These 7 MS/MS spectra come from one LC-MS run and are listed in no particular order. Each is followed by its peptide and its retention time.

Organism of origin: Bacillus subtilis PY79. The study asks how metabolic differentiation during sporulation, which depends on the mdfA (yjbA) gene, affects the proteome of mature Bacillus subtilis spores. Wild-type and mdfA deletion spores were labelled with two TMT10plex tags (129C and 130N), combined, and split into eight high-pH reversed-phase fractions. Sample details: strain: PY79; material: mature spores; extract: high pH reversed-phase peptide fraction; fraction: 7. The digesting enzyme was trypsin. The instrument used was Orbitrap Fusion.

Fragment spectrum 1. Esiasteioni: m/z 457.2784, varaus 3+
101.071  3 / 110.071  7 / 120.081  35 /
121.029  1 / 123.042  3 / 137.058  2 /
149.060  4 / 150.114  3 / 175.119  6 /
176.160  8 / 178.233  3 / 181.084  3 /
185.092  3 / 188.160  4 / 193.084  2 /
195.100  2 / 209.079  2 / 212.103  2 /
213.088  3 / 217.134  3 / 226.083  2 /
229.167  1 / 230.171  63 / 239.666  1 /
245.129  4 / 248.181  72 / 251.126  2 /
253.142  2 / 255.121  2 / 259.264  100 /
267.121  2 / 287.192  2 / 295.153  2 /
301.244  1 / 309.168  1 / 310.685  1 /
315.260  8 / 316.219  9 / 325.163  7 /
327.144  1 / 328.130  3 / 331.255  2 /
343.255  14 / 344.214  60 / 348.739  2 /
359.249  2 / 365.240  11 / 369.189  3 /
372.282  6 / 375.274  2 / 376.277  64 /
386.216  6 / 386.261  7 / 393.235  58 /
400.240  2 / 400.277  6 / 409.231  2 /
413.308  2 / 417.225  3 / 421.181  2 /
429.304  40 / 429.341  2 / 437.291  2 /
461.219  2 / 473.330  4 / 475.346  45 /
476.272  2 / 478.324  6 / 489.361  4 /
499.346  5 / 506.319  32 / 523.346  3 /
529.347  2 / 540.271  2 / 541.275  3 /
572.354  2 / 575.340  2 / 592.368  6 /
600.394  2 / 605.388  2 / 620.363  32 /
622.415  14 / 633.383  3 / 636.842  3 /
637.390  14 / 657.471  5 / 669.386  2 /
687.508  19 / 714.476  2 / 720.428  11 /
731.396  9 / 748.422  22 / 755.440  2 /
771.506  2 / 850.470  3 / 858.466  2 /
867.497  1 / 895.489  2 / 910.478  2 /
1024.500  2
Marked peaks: 376.277 (y1) | 230.171 (whole tag) | 393.235 (b1) | 475.346 (y2) | 120.081 (imm F) | 620.363 (b3) | 506.319 (b2) | 748.422 (b4) | 622.415 (y3) | 720.428 (a4) | 365.240 (a1) | 731.396 (b4-NH3) | 592.368 (a3) | 478.324 (a2) | 101.071 (imm Q) | 605.388 (y3-NH3) | 895.489 (b5) | 359.249 (y1-NH3) | 867.497 (a5)
Peptide call: [TMT6plex]-YLNQFVK[TMT6plex]
Estimated probability: 0.99
Eluted at 63.4 min

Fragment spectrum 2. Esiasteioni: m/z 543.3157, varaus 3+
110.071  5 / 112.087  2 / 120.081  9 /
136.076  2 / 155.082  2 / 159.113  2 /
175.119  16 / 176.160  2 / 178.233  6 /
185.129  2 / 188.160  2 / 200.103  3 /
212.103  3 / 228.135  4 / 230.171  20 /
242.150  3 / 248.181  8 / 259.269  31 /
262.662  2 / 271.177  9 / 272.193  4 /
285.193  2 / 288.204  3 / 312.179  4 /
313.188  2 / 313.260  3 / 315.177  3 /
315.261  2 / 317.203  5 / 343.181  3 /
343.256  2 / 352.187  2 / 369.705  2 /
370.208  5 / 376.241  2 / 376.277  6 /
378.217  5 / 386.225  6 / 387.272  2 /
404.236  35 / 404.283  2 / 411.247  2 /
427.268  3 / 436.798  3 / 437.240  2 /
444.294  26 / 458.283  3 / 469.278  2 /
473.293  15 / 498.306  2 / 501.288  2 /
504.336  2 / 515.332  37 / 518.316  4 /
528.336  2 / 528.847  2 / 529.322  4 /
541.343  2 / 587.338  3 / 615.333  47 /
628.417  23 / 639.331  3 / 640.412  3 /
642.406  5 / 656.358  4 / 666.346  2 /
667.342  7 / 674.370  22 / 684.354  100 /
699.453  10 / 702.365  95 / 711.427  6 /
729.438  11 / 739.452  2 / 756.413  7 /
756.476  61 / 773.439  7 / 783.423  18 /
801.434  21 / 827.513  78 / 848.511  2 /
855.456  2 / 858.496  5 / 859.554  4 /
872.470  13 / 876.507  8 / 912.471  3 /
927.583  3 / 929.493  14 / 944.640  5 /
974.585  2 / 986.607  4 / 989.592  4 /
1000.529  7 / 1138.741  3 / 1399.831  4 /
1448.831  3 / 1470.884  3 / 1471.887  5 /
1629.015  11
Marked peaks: 684.354 (b5-H2O) | 702.365 (b5) | 827.513 (y9) | 756.476 (y8) | 615.333 (b4) | 515.332 (y5) | 404.236 (b2) | 444.294 (y4) | 628.417 (y6) | 674.370 (a5) | 801.434 (b6) | 230.171 (whole tag) | 783.423 (b6-H2O) | 175.119 (y1) | 473.293 (a3) | 929.493 (b8) | 872.470 (b7) | 699.453 (y7) | 271.177 (y2-NH3) | 773.439 (a6) | 1000.529 (b9) | 386.225 (b2-H2O) | 317.203 (b1) | 228.135 (int(VAG)) | 200.103 (int(AGA)) | 587.338 (a4) | 242.150 (int(GAL)) | 427.268 (y4-NH3) | 212.103 (int(PN)) | 912.471 (b8-NH3) | 288.204 (y2) | 387.272 (y3) | 501.288 (b3) | 376.241 (a2) | 498.306 (y5-NH3) | 739.452 (y8-NH3) | 313.188 (int(AGAL)) | 185.129 (int(AL)) | 112.087 (imm R-NH3)
Peptide call: [TMT6plex]-SSPNSVAGALAGVLR
Estimated probability: 0.99
Eluted at 76.5 min

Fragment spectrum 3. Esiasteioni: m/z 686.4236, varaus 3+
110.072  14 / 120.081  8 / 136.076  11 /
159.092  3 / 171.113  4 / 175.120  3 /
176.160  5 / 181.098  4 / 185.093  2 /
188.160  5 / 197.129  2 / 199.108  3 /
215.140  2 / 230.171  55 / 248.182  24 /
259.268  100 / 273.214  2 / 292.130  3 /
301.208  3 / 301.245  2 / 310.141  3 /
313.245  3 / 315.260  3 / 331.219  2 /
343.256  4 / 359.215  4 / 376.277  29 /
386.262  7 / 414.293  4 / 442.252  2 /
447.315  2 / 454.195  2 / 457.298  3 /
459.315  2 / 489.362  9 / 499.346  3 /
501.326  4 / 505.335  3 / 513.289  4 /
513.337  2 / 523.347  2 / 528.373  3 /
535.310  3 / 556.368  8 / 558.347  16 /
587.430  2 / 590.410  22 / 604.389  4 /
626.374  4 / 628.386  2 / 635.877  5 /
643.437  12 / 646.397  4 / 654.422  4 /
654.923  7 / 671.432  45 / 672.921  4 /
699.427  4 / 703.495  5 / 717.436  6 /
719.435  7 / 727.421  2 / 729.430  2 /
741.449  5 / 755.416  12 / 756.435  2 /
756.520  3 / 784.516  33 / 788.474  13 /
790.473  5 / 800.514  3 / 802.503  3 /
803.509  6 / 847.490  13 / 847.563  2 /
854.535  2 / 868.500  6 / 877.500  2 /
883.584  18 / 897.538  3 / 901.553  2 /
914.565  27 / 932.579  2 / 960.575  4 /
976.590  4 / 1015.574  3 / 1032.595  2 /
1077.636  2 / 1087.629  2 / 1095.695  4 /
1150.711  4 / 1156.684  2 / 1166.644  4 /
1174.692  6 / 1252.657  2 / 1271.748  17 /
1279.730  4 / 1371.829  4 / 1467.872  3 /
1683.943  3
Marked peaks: 230.171 (whole tag) | 671.432 (b5) | 784.516 (b6) | 376.277 (y1) | 590.410 (y3) | 883.584 (b7) | 558.347 (b4) | 643.437 (a5) | 489.362 (y2) | 1174.692 (y9) | 703.495 (y4) | 414.293 (b2) | 501.326 (b3) | 976.590 (y7) | 756.520 (a6) | 1467.872 (b13) | 301.208 (b1) | 273.214 (a1) | 1077.636 (y8) | 1156.684 (y9-H2O)
Peptide call: [TMT6plex]-ALSGLIVPTEGSITIK[TMT6plex]
Estimated probability: 0.99
Eluted at 89.1 min

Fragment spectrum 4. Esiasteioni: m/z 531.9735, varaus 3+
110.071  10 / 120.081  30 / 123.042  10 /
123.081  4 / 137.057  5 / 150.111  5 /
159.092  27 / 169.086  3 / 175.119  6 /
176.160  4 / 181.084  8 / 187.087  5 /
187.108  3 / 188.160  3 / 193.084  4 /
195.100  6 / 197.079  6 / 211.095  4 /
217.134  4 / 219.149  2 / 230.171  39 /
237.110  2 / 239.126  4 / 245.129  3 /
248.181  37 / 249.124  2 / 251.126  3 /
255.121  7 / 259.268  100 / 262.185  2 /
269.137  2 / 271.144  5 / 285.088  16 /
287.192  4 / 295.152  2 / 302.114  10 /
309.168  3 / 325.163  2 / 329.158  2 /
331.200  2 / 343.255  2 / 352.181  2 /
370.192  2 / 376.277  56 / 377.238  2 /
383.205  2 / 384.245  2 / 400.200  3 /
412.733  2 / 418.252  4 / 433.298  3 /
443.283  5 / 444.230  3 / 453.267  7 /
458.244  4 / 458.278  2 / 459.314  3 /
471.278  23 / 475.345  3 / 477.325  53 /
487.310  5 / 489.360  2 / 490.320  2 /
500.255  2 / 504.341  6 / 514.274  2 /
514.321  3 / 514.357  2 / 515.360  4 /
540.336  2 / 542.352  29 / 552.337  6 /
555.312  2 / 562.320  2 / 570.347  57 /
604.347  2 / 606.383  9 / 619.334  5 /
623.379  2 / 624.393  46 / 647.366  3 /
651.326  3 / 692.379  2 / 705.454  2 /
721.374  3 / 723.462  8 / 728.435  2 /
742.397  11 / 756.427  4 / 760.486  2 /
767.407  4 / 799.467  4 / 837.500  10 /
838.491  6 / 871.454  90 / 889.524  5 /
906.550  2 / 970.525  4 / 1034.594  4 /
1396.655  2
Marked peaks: 871.454 (b6) | 570.347 (b4) | 376.277 (y1) | 477.325 (y2) | 624.393 (y3) | 230.171 (whole tag) | 120.081 (imm F) | 542.352 (a4) | 159.092 (imm W) | 471.278 (b3) | 302.114 (int(WD)) | 606.383 (y3-H2O) | 723.462 (y4) | 453.267 (b3-H2O) | 838.491 (y5) | 552.337 (b4-H2O) | 443.283 (a3) | 970.525 (b7) | 756.427 (b5) | 287.192 (b1) | 459.314 (y2-H2O) | 187.108 (int(SV)) | 500.255 (int(VWDV)) | 384.245 (b2) | 728.435 (a5) | 249.124 (int(FT)) | 562.320 (y7++) | 705.454 (y4-H2O)
Peptide call: [TMT6plex]-GPSVWDVFTK[TMT6plex]
Estimated probability: 0.99
Eluted at 85.4 min

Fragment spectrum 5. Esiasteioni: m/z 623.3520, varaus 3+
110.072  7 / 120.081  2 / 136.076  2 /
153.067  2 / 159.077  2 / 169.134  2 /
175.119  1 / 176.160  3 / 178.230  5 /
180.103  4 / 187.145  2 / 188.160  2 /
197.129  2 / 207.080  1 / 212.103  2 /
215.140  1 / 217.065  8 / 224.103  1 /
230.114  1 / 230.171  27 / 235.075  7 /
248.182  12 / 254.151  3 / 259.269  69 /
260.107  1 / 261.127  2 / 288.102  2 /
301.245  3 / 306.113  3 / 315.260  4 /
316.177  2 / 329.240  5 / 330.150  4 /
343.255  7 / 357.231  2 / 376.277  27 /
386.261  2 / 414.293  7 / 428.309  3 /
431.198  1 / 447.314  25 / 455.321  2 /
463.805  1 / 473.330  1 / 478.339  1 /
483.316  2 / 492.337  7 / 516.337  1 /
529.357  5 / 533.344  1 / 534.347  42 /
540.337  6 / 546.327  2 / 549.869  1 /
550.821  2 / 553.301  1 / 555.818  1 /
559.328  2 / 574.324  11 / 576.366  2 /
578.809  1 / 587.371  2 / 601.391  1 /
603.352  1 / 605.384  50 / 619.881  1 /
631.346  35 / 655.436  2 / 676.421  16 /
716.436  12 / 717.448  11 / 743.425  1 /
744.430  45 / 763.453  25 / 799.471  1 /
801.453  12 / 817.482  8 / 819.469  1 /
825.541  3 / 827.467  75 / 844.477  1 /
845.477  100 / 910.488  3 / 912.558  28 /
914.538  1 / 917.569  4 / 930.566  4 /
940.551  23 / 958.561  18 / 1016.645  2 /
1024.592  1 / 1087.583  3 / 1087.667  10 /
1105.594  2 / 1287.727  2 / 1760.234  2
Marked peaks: 845.477 (b6) | 827.467 (b6-H2O) | 605.384 (y4) | 744.430 (b5) | 534.347 (y3) | 631.346 (b4) | 376.277 (y1) | 230.171 (whole tag) | 763.453 (y6) | 447.314 (y2) | 940.551 (b7-H2O) | 958.561 (b7) | 676.421 (y5) | 716.436 (a5) | 574.324 (b3) | 217.065 (int(M[Oxidation]S-H2O)) | 817.482 (a6) | 414.293 (b2) | 343.255 (b1) | 235.075 (int(M[Oxidation]S)) | 930.566 (a7) | 315.260 (a1) | 910.488 (y7) | 1087.583 (b8-H2O) | 306.113 (int(M[Oxidation]SA)) | 159.077 (int(SA)) | 288.102 (int(M[Oxidation]SA-H2O)) | 587.371 (y4-H2O) | 187.145 (int(LT-CO)) | 1105.594 (b8) | 197.129 (int(LT-H2O)) | 546.327 (a3) | 261.127 (int(IM[Oxidation])) | 212.103 (int(SAA-H2O)) | 603.352 (a4) | 215.140 (int(LT)) | 207.080 (int(M[Oxidation]S-CO)) | 230.114 (int(SAA)) | 516.337 (y3-H2O)
Peptide call: [TMT6plex]-IAC[Carbamidomethyl]GLTIM[Oxidation]SAASAK[TMT6plex]
Estimated probability: 0.99
Eluted at 61.2 min

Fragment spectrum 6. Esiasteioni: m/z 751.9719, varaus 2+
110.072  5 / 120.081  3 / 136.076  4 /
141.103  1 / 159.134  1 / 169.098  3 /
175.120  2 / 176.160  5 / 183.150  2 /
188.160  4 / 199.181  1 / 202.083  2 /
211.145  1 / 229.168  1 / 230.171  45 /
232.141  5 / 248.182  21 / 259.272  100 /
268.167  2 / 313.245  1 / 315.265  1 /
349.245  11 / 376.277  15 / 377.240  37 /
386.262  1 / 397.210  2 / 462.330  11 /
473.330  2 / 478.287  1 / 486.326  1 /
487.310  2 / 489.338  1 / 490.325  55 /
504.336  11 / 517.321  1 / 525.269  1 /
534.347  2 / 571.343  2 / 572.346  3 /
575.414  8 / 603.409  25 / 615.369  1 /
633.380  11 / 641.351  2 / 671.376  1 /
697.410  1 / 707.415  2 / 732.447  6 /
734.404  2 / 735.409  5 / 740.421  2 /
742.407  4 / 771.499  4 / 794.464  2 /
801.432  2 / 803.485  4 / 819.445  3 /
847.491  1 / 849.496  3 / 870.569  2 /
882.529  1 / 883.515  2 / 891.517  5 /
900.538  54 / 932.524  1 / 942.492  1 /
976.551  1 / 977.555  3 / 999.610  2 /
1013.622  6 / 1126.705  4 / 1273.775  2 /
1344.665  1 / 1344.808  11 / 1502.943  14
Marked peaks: 490.325 (b2) | 900.538 (y6) | 230.171 (whole tag) | 377.240 (b1) | 603.409 (b3) | 376.277 (y1) | 1502.943 (prec) | 504.336 (y2) | 349.245 (a1) | 633.380 (y3) | 462.330 (a2) | 575.414 (a3) | 1013.622 (y7) | 732.447 (y4) | 771.499 (b5) | 803.485 (y5) | 1126.705 (y8) | 169.098 (int(PA)) | 120.081 (imm F) | 870.569 (b6) | 487.310 (y2-NH3) | 268.167 (int(PAV)) | 999.610 (b7) | 183.150 (int(IP-CO)) | 397.210 (int(PAVE)) | 883.515 (y6-NH3) | 615.369 (y3-H2O) | 525.269 (int(PAVEQ)) | 882.529 (y6-H2O) | 211.145 (int(IP)) | 486.326 (y2-H2O) | 141.103 (int(PA-CO))
Peptide call: [TMT6plex]-FLIPAVEQK[TMT6plex]
Estimated probability: 0.99
Eluted at 77.4 min

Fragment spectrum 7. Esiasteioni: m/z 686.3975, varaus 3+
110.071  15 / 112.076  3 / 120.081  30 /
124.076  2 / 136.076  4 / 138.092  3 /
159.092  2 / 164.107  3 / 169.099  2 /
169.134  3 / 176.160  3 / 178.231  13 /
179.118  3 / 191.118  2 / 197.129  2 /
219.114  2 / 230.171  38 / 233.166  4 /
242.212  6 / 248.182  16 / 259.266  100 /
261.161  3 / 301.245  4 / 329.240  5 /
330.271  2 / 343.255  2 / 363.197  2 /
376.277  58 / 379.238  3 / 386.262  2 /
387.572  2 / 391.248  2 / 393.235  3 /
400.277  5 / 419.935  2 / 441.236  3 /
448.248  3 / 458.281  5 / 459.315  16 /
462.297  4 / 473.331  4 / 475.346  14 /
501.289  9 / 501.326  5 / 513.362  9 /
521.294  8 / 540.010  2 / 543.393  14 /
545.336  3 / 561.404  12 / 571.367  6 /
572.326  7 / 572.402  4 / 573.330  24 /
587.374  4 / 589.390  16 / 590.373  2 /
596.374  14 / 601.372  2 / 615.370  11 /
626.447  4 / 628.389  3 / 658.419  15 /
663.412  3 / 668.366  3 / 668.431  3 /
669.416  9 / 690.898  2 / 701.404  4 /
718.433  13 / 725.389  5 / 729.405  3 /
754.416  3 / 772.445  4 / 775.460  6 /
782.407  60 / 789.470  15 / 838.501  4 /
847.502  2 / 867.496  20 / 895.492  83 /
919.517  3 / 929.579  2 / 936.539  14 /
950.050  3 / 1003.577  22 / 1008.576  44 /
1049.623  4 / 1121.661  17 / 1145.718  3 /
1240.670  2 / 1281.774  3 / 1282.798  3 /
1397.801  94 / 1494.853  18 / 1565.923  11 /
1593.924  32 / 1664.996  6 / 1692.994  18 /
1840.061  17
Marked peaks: 895.492 (b6) | 782.407 (b5) | 376.277 (y1) | 1008.576 (b7) | 230.171 (whole tag) | 120.081 (imm F) | 867.496 (a6) | 1121.661 (b8) | 589.390 (y3) | 789.470 (y5) | 936.539 (y6) | 475.346 (y2) | 718.433 (y4) | 521.294 (b2) | 725.389 (b4) | 136.076 (imm Y) | 772.445 (y5-NH3) | 1049.623 (y7) | 701.404 (y4-NH3) | 393.235 (b1) | 919.517 (y6-NH3) | 668.366 (b3) | 754.416 (a5)
Peptide call: [TMT6plex]-YQFGGIILFAENVK[TMT6plex]
Estimated probability: 0.99
Eluted at 104.9 min